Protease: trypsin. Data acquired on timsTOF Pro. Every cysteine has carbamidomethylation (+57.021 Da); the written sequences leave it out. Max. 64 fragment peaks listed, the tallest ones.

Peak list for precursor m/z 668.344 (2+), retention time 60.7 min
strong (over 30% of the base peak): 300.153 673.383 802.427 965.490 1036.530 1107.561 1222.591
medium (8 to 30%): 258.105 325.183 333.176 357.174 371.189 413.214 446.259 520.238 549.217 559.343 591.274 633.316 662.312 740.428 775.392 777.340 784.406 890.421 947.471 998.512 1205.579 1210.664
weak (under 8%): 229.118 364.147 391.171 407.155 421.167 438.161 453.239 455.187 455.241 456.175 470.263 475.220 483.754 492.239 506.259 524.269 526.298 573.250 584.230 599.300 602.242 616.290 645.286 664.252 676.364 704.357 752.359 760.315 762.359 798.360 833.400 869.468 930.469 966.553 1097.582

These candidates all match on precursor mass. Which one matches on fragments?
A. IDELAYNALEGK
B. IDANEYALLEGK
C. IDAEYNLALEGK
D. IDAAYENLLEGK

(D)

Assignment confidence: 0.99
Annotation:
333.176	y_3
446.259	y_4
559.343	y_5
673.383	y_6
802.427	y_7
965.490	y_8
1036.530	y_9
1107.561	y_10
1222.591	y_11
229.118	b_2
300.153	b_3
371.189	b_4
777.340	b_7
890.421	b_8
784.406	y_7-H2O
947.471	y_8-H2O
645.286	b_6-H2O
760.315	b_7-NH3
258.105	int DAA
357.174	int ENL
364.147	int AYE
407.155	int YEN
421.167	int DAAY
520.238	int YENL